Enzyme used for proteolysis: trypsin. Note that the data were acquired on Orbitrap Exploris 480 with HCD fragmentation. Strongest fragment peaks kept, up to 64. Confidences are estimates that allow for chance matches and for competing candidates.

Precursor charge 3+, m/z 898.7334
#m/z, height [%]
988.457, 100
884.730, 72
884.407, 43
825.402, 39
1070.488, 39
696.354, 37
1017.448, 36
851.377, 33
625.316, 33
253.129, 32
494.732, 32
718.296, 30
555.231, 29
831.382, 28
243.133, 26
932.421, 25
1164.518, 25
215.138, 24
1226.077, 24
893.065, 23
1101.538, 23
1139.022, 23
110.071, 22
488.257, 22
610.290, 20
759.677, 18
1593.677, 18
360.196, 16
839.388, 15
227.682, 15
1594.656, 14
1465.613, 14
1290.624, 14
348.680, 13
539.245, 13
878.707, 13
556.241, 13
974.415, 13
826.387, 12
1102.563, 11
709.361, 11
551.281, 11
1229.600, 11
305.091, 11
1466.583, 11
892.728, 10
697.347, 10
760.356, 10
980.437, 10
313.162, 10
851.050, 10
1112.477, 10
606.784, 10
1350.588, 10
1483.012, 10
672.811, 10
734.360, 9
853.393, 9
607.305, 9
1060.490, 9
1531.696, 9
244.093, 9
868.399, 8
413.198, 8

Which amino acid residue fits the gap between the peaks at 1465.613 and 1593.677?
The match is glutamine (Q): gap 128.064, residue mass 128.059.

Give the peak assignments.
360.196  y3
488.257  y4
625.316  y5
313.162  y5^2
696.354  y6
348.680  y6^2
825.402  y7
413.198  y7^2
988.457  y8
494.732  y8^2
1101.538  y9
551.281  y9^2
1229.600  y10
672.811  y11^2
839.388  y14^2
932.421  y16^2
1070.488  y18^2
1139.022  y19^2
759.677  y19^3
305.091  b2
555.231  b4
718.296  b5
831.382  b6
1017.448  b8
1164.518  b9
1350.588  b11
1465.613  b12
1593.677  b13
606.784  y10-NH3^2
980.437  y17-NH3^2
892.728  precursor-H2O^3
893.065  precursor-NH3^3
244.093  DQ internal
110.071  Imm-H

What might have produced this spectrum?
(+43.01)-TC(+57.02)LHYLGEFGEDQIYEAHQQGR
Confidence: 0.85
Competing matches: none in contention